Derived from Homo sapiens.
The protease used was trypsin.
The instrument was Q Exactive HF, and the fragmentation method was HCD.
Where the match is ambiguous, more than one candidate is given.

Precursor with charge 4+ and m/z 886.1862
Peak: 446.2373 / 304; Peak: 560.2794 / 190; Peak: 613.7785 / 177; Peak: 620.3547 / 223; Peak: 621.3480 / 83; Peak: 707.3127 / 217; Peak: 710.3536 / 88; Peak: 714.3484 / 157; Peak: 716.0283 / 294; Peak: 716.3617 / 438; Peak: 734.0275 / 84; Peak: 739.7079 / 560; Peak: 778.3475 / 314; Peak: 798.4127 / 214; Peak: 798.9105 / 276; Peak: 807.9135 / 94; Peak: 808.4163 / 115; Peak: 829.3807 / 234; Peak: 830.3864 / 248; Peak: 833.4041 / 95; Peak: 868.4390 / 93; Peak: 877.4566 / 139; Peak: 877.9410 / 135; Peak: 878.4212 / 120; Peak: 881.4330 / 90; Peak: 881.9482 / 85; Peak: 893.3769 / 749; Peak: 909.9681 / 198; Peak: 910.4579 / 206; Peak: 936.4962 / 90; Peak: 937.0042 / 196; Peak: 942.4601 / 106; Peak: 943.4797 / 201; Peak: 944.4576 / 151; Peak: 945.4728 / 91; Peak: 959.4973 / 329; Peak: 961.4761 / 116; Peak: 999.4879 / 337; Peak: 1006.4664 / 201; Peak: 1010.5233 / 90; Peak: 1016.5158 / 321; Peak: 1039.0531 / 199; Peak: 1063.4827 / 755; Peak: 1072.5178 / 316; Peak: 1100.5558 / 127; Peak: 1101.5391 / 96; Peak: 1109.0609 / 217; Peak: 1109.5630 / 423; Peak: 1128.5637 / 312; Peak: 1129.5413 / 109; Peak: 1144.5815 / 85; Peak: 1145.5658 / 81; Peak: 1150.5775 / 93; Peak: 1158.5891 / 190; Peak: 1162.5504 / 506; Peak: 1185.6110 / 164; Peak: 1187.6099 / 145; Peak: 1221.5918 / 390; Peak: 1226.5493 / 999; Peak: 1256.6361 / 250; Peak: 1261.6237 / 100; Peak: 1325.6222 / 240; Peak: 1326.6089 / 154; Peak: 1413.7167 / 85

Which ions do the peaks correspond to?
y(4) (446.2373); y(5) (560.2794); y(6) (707.3127); y(7) (778.3475); y(8) (893.3769); y(9) (1006.4664); y(10) (1063.4827); y(11) (1226.5493); y(11) 2+ (613.7785); y(12) (1325.6222); b(7) (830.3864); b(8) (943.4797); b(9) (1072.5178); b(10) (1185.6110); b(11) (1256.6361); b(14) 2+ (807.9135); b(16) 2+ (909.9681); b(17) 2+ (959.4973); b(18) 2+ (1016.5158); b(19) 3+ (716.0283); b(20) 2+ (1109.0609); b(20) 3+ (739.7079); b(21) 2+ (1158.5891); y(8)-CH4SO (829.3807); y(9)-CH4SO (942.4601); y(10)-CH4SO (999.4879); y(11)-CH4SO (1162.5504); y(12)-CH4SO (1261.6237); b(14)-H2O 2+ (798.9105); b(20)-NH3 2+ (1100.5558); b(19) 3+ isotope (716.3617); b(14) 2+ isotope (808.4163); b(20) 2+ isotope (1109.5630)

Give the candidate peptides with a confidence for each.
KLQEESDLELAKETFGVNNAVYGIDAM[+15.9949]NPSSR
Match confidence: 0.99

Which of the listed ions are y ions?
y4, y5, y6, y7, y8, y9, y10, y11 and y12.

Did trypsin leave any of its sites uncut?
2, located after K1 and K12.

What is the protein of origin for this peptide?
Eukaryotic translation initiation factor 3 subunit J (EIF3J, O75822), residues 122 to 153.